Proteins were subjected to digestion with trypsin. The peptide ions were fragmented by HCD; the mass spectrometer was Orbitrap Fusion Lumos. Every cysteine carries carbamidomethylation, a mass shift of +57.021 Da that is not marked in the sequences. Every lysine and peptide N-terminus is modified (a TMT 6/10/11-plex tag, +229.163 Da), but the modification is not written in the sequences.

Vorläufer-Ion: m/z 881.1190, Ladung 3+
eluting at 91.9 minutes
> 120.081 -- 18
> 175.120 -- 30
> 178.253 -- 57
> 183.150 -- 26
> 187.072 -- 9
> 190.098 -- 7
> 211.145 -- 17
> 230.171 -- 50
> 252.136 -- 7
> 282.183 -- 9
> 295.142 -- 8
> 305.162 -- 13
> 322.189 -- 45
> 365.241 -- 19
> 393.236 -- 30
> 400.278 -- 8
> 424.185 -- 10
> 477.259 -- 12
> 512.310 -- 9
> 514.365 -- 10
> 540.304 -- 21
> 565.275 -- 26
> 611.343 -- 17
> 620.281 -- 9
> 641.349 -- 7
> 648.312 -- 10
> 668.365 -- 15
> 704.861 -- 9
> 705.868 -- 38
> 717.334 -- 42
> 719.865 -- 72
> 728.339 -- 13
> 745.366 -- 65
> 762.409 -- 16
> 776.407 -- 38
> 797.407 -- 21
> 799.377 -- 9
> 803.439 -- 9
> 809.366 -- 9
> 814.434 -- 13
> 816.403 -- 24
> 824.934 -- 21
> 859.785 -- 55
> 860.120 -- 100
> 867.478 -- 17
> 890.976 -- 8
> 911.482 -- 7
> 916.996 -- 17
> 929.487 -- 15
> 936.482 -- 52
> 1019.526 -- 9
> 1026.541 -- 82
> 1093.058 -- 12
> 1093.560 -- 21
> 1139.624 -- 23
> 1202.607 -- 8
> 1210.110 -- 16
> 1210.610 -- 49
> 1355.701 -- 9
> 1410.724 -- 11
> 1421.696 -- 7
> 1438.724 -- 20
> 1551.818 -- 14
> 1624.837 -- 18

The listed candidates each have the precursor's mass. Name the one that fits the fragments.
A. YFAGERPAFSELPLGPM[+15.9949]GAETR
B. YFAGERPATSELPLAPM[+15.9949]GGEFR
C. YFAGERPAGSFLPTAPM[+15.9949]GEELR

(B)
Count of matched b and y ions: 8 for A, 16 for B and 7 for C.

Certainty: 99%
Assignments:
860.12 → precursor-CH4SO+++ 13C
1026.54 → y10-CH4SO
719.87 → b11++
745.37 → y7-CH4SO
859.79 → precursor-CH4SO+++
936.48 → b6-NH3
230.17 → cleaved tag
322.19 → y2
776.41 → b12++
175.12 → y1
393.24 → b1
565.28 → y5
816.40 → y8-CH4SO
1139.62 → y11-CH4SO
540.30 → b2
797.41 → b5
824.93 → b13++
1438.72 → b11
365.24 → a1
1624.84 → y16-CH4SO
120.08 → imm F
917.00 → b15++
611.34 → b3
668.37 → b4
929.49 → y9-CH4SO
1551.82 → b12
305.16 → y2-NH3
477.26 → b6++
1410.72 → a11
648.31 → y6-CH4SO
282.18 → internal-PLA
512.31 → a2
809.37 → y7
1355.70 → y13-CH4SO
1421.70 → b11-NH3